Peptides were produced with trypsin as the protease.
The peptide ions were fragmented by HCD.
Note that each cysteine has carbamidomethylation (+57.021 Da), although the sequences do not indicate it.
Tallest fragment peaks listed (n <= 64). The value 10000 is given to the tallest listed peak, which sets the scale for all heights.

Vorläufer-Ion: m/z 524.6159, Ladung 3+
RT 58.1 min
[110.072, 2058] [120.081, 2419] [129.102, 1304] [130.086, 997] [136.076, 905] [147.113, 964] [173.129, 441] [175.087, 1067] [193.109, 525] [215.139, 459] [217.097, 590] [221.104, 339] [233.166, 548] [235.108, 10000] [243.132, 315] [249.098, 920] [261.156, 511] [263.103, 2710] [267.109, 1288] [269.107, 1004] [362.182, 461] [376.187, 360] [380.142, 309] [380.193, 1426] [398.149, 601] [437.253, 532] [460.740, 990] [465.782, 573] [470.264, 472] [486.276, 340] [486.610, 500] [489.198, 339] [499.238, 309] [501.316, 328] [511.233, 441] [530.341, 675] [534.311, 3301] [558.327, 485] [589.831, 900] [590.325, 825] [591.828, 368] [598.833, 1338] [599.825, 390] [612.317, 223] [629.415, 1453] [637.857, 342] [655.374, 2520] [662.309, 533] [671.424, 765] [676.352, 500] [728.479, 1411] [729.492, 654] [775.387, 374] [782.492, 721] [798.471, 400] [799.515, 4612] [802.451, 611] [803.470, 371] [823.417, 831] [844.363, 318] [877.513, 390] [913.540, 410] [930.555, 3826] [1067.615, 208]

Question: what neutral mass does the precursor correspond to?
From (m/z − 1.00728) × 3 we get 1570.826 Da.

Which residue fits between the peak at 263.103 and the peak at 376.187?
The gap comes to 113.084. The residue that fits is leucine or isoleucine (L/I), residue mass 113.084.

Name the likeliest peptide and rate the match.
DFLEHMAVVRINK
Confidence: very strong, 99%

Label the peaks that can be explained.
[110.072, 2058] [imm. H] [120.081, 2419] [imm. F] [129.102, 1304] [y1-18] [130.086, 997] [y1-17] [136.076, 905] [none] [147.113, 964] [y1] [173.129, 441] [none] [175.087, 1067] [none] [193.109, 525] [none] [215.139, 459] [int(LE-28)] [217.097, 590] [none] [221.104, 339] [none] [233.166, 548] [none] [235.108, 10000] [a2] [243.132, 315] [int(LE)] [249.098, 920] [int(EH-18)] [261.156, 511] [y2] [263.103, 2710] [b2] [267.109, 1288] [int(EH)] [269.107, 1004] [int(HM)] [362.182, 461] [int(LEH-18)] [376.187, 360] [b3] [380.142, 309] [int(EHM-18)] [380.193, 1426] [int(LEH)] [398.149, 601] [int(EHM)] [437.253, 532] [y11^3] [460.740, 990] [none] [465.782, 573] [y8^2] [470.264, 472] [none] [486.276, 340] [y12^3] [486.610, 500] [y12^3 13C] [489.198, 339] [none] [499.238, 309] [none] [501.316, 328] [none] [511.233, 441] [int(LEHM)] [530.341, 675] [y4] [534.311, 3301] [y9^2] [558.327, 485] [none] [589.831, 900] [y10-18^2] [590.325, 825] [y10-17^2] [591.828, 368] [none] [598.833, 1338] [y10^2] [599.825, 390] [none] [612.317, 223] [none] [629.415, 1453] [y5] [637.857, 342] [none] [655.374, 2520] [y11^2] [662.309, 533] [none] [671.424, 765] [none] [676.352, 500] [none] [728.479, 1411] [y6] [729.492, 654] [none] [775.387, 374] [none] [782.492, 721] [y7-17] [798.471, 400] [none] [799.515, 4612] [y7] [802.451, 611] [none] [803.470, 371] [none] [823.417, 831] [none] [844.363, 318] [b7] [877.513, 390] [none] [913.540, 410] [none] [930.555, 3826] [y8] [1067.615, 208] [y9]